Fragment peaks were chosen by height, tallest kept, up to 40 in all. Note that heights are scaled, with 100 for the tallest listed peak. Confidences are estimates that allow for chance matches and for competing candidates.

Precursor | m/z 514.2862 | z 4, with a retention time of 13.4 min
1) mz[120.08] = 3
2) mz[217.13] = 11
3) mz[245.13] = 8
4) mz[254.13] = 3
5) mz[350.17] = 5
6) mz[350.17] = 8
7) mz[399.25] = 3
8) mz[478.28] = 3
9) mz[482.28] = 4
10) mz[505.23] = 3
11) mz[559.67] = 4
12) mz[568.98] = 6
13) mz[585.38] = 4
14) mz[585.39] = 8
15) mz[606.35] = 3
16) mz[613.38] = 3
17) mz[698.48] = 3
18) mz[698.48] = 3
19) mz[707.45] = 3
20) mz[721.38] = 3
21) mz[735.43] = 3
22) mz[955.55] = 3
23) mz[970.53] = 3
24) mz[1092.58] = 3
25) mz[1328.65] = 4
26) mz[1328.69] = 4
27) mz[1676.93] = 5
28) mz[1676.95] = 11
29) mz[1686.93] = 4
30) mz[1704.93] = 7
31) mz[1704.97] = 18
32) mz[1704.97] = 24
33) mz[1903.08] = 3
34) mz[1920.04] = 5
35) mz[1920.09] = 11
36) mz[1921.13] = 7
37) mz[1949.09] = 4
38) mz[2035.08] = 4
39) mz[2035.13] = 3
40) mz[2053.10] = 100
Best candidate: NRKTILEDEKRLAHPFS - 90%
Elemental formula: C90H148N28O27; Matched intensity: 25%; Cleavages seen: 7 of 16; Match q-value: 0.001; Protein: Low-density lipoprotein receptor (LDLR, P01130); Protein positions: 594-610; Precursor neutral mass: 2053.116 Da
Interpreted peaks: 120.08 = imm(F), 254.13 = b2-NH3, 350.17 = y3, 399.25 = b3, 478.28 = y8++, 482.28 = b4-H2O, 568.98 = b14+++, 585.39 = a5, 613.38 = b5, 721.38 = y12++, 955.55 = y8, 970.53 = b8, 1328.65 = y11, 1686.93 = b14-H2O, 1704.97 = b14, 1949.09 = b16

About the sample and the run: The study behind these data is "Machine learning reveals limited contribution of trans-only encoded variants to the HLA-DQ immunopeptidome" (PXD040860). Organism(s): Homo sapiens. Sample conditions: run type: fraction series; strain: IHW09023; material: HLA-homozygous B lymphoblastoid cells; medium: RPMI with 15% fetal bovine serum and sodium pyruvate; extract: HLA-DQ-bound peptides (SPVL3 antibody affinity eluate); fraction: RP-HPLC fraction 21. These peptides were analyzed without prior protease digestion. Acquired on TripleTOF 5600.